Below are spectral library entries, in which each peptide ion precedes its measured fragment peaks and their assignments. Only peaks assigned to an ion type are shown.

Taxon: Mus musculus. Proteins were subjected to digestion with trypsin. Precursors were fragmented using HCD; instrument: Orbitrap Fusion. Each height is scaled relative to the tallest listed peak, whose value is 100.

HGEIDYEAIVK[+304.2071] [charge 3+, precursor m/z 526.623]
102.055|15 E immonium
110.071|16 H immonium
136.075|19 Y immonium
195.087|7 b2
305.215|12 cleaved tag
324.130|13 b3
437.214|9 b4
451.321|100 y1
534.231|6 b5-H2O
550.390|61 y2
552.242|35 b5
562.318|5 y7-H2O++
663.474|8 y3
687.311|8 a6
715.306|30 b6
816.352|5 a7
826.340|5 b7-H2O
844.348|40 b7
887.392|10 a8
915.385|40 b8
Assignment confidence: 0.99